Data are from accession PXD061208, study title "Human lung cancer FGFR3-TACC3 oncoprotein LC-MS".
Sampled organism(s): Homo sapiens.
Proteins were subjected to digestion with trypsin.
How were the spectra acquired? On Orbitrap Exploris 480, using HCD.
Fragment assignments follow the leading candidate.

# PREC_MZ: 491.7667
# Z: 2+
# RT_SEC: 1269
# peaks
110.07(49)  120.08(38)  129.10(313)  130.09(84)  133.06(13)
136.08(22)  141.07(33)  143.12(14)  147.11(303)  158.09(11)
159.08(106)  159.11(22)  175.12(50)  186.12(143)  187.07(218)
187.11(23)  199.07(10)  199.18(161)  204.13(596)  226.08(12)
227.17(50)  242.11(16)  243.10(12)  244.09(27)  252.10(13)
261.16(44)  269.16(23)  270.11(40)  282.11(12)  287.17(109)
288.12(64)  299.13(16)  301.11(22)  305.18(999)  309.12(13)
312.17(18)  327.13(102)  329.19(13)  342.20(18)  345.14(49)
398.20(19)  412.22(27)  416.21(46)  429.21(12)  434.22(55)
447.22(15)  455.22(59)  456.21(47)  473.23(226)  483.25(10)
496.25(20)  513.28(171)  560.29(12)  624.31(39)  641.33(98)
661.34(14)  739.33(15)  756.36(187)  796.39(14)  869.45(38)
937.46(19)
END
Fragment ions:
175.12: y1
329.19: y3
513.28: y5
641.33: y6
756.36: y7
869.45: y8
227.17: b2
342.20: b3
158.09: y1-NH3
312.17: y3-NH3
496.25: y5-NH3
624.31: y6-NH3
739.33: y7-NH3
199.18: a2
483.25: parent-NH3^2+
Top hit: LLDQPSGPR (0.99)
Modified residues: none
Formula: C42H71N13O14
Bond coverage: 6 of 8
Protein's organism: Homo sapiens
Precursor neutral mass: 981.519 Da
Order not fixed by the main ion series: P5-S6, G7-P8